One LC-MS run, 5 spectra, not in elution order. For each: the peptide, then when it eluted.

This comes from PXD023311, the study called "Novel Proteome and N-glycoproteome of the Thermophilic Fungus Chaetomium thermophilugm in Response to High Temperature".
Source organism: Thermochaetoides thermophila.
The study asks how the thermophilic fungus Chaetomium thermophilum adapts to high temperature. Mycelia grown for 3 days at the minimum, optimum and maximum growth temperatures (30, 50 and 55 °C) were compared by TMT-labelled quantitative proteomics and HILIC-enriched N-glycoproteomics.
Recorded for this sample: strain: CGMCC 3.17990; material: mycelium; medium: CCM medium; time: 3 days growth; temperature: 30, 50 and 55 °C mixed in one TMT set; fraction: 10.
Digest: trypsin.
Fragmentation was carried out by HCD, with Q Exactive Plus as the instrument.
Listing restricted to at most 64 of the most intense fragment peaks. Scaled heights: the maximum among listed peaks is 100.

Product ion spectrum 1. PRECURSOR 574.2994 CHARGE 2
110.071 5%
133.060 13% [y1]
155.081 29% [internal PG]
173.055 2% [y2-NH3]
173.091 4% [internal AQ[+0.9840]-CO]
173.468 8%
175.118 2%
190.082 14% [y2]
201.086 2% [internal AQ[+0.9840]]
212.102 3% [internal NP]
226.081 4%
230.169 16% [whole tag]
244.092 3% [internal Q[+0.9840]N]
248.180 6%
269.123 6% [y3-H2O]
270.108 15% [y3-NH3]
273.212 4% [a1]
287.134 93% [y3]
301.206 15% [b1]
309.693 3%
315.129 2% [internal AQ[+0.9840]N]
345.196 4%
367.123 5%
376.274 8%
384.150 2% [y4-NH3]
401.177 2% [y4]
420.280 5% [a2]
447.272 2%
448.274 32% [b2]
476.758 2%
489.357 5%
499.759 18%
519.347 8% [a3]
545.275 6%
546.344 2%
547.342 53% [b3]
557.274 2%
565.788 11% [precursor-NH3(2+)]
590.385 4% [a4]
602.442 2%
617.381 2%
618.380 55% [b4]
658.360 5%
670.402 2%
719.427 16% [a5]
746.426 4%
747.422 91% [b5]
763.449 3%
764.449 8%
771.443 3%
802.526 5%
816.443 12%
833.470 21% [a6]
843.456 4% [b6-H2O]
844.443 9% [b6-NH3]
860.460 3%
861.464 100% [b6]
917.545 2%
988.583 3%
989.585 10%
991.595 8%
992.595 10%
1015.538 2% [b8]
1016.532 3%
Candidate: [+229.1629]-AFVAQ[+0.9840]NPGN (very high)
Recorded at 18.0 min

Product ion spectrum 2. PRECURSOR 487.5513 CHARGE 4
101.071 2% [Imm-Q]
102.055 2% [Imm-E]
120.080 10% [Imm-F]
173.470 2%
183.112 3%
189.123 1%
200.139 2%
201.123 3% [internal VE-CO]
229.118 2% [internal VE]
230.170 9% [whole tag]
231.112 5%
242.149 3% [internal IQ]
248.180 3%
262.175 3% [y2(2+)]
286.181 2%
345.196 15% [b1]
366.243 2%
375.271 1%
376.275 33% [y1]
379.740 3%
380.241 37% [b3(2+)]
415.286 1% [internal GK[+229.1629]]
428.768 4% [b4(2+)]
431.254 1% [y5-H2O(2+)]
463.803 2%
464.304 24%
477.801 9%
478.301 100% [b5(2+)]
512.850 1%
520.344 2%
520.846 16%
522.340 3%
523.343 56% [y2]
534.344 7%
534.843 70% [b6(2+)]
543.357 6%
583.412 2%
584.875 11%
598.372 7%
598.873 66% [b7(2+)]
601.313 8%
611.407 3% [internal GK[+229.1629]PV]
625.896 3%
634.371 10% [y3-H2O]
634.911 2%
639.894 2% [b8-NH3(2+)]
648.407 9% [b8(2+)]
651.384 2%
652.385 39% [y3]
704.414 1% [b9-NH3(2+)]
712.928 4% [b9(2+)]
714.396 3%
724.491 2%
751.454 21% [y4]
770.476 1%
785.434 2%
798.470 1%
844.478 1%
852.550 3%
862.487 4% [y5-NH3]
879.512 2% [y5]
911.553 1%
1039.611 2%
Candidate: [+229.1629]-N[+0.9840]GK[+229.1629]PVIQVEFK[+229.1629] (very high)
Recorded at 22.9 min

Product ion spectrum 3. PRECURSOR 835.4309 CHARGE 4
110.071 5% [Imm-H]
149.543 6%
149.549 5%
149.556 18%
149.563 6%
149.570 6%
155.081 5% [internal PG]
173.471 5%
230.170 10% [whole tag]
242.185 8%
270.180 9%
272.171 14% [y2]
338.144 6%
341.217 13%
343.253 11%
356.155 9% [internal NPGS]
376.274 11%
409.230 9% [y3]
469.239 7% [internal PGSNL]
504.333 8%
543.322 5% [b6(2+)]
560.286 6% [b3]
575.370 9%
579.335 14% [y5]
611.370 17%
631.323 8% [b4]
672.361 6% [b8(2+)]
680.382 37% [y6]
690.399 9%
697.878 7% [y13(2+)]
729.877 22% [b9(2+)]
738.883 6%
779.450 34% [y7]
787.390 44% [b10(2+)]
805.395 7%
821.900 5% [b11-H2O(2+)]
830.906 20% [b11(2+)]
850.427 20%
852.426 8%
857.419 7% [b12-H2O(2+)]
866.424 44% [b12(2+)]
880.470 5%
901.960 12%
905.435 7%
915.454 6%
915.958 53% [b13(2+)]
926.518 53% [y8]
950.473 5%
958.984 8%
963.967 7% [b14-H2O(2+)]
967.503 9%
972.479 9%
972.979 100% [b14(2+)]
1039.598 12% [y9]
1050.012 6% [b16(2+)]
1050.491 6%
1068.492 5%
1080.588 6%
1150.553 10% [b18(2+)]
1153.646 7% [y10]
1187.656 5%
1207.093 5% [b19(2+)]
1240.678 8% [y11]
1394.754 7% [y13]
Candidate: [+229.1629]-SENAPK[+229.1629]EEDN[+0.9840]SAVNPGSNLFVTGIHPR (very high)
Recorded at 20.2 min

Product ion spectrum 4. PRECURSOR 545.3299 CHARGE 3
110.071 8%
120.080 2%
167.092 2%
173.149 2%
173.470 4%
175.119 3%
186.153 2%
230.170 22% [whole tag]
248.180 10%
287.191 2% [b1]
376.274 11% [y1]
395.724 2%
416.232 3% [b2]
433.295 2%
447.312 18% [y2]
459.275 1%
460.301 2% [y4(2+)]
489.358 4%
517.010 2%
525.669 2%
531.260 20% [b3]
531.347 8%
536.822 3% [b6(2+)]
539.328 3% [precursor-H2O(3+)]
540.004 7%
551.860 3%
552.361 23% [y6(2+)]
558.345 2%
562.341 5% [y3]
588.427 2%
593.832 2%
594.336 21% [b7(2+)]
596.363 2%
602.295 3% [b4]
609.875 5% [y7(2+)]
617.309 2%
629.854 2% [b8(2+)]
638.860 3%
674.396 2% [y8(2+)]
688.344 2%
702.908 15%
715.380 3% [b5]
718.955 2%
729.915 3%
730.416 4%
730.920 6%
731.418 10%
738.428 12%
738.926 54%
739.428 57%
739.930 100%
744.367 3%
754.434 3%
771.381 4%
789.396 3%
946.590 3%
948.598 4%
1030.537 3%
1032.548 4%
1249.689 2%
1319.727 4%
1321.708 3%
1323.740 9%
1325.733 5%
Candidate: [+229.1629]-GEN[+0.9840]ALK[+229.1629]DAK[+229.1629] (very high)
Recorded at 13.6 min

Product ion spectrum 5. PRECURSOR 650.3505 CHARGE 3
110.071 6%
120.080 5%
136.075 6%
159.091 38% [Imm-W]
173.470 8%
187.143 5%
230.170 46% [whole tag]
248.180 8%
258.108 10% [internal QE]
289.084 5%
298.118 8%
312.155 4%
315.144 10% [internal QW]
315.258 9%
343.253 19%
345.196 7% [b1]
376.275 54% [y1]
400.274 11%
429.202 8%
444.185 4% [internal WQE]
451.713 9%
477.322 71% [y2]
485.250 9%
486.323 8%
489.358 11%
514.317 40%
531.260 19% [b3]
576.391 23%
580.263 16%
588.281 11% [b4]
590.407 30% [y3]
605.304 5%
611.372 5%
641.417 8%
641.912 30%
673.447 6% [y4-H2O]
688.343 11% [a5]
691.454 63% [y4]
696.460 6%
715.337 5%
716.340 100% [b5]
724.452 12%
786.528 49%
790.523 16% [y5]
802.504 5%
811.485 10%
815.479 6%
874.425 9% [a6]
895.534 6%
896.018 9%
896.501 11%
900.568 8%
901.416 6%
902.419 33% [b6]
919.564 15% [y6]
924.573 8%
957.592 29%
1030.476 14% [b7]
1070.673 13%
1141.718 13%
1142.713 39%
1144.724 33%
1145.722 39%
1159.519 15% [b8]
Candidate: [+229.1629]-DAN[+0.9840]GQWQEVTLTK[+229.1629] (very high)
Recorded at 23.6 min